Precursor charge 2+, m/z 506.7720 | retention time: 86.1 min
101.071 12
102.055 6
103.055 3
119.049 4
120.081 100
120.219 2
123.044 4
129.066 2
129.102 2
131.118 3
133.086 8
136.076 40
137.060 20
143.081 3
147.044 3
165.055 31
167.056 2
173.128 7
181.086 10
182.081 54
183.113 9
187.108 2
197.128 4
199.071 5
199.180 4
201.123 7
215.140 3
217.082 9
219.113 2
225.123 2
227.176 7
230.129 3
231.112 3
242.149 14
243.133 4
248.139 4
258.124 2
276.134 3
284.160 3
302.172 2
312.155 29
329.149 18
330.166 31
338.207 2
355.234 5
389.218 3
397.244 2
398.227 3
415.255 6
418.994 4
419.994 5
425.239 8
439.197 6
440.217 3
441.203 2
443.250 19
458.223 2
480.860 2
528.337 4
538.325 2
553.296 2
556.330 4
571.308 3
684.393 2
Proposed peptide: LSEILQFY (99%)
Elemental formula: C49H73N9O14; Monoisotopic mass: 1011.5277 Da; Intensity explained: 75%; Protein match: Nopp140, isoform E (Nopp140, M9PFZ1); Location: 43-50; Order not fixed by the main ion series: L1-S2
Ions assigned:
* 120.081 = Imm-F
* 182.081 = y1
* 136.076 = Imm-Y
* 330.166 = b3
* 312.155 = b3-H2O
* 443.250 = b4
* 329.149 = y2
* 242.149 = internal-LQ
* 101.071 = Imm-Q
* 217.082 = internal-SE
* 183.113 = b2-H2O
* 425.239 = b4-H2O
* 173.128 = a2
* 201.123 = b2
* 227.176 = internal-IL
* 415.255 = a4
* 102.055 = Imm-E
* 439.197 = y3-H2O
* 199.071 = internal-SE-H2O
* 355.234 = internal-ILQ
* 199.180 = internal-IL-CO
* 243.133 = internal-EI
* 528.337 = a5
* 248.139 = internal-QF-CO
* 556.330 = b5
* 215.140 = internal-EI-CO
* 389.218 = internal-LQF
* 276.134 = internal-QF
* 225.123 = internal-EI-H2O
* 302.172 = a3
* 538.325 = b5-H2O
* 684.393 = b6

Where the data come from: Organism(s): Drosophila melanogaster. Digestion: trypsin. Mass spectrometer: Q Exactive. Fragmentation method: HCD.